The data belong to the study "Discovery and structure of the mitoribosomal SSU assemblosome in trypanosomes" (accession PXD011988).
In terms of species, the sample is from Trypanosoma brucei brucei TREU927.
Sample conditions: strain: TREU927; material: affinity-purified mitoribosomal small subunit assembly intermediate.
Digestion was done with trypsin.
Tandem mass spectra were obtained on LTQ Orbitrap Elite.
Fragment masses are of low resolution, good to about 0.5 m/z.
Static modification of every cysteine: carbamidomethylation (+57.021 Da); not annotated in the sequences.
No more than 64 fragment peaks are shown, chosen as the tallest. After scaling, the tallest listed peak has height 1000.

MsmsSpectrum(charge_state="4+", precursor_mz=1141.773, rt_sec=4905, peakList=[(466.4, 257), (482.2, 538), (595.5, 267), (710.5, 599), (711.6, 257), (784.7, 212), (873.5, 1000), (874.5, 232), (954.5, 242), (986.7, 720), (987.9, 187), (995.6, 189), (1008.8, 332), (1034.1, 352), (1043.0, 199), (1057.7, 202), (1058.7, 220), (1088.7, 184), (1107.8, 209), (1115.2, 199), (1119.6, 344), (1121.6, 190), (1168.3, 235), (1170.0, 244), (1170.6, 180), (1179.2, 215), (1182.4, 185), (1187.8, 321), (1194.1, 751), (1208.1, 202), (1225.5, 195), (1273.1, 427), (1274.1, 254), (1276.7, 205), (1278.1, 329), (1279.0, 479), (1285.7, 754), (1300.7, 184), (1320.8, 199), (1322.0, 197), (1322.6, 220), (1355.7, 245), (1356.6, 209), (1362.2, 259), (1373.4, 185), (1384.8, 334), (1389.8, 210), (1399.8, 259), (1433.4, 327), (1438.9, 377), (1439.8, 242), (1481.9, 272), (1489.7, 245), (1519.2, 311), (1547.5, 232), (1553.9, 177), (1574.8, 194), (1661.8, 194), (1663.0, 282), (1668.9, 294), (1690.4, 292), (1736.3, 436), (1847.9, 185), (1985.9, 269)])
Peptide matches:
1) VSDTVVEPYNTTLSVHQLVENSDESMCIDNEALYDICFR with an M+1 precursor (confidence 80%)
Fragment assignments: 482.2 y3; 595.5 y4; 710.5 y5; 711.6 y5 isotope; 873.5 y6; 874.5 y6 isotope; 986.7 y7; 987.9 y7 isotope; 1057.7 y8; 1119.6 y18 2+; 1187.8 b11-H2O; 1279.0 y32 3+; 1300.7 y10; 1574.8 b28 2+